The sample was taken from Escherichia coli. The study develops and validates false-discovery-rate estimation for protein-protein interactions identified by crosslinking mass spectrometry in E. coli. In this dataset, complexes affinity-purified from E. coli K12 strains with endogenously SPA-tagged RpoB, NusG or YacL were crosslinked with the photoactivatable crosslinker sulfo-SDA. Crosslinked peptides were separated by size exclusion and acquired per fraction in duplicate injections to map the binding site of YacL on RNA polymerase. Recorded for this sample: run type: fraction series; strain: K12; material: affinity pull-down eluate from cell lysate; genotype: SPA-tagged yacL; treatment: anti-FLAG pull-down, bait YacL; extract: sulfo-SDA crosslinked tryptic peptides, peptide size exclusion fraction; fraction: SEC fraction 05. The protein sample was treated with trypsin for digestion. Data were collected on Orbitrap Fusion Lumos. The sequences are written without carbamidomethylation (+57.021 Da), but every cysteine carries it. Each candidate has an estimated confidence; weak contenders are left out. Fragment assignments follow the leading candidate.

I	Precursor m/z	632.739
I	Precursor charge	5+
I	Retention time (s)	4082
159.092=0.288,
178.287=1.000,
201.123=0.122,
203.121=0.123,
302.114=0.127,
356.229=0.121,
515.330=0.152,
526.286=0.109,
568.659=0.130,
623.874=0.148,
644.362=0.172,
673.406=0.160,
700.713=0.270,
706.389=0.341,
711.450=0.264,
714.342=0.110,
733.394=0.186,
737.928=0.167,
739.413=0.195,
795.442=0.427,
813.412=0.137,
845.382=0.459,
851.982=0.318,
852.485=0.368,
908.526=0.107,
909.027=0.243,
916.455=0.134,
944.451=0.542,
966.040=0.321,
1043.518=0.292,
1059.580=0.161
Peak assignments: 515.330 is y4; 711.450 is y6 +PV; 356.229 is y6^2; 623.874 is y10^2; 673.406 is y11^2 +V; 737.928 is y12^2 +E; 795.442 is y13^2 +D; 851.982 is y14^2 +L; 908.526 is y15^2 +I; 966.040 is y16^2 +D; 644.362 is y16^3; 706.389 is y17^3 +W; 739.413 is y18^3 +V; 845.382 is b7; 944.451 is b8 +V; 1043.518 is b9 +V; 203.121 is a2; 916.455 is a8; 302.114 is internal-WD; 159.092 is immonium W; 852.485 is y14^2 13C
Top hit: MVEREEAVVWDILDEVIREHPVLLNR
Posterior probability: 0.90
Molecular formula: C140H227N39O42S | Intensity explained: 68% | Protein: DNA-directed RNA polymerase subunit beta' (rpoC, P0A8T8) | Organism: Escherichia coli | Precursor neutral mass: 3158.659 Da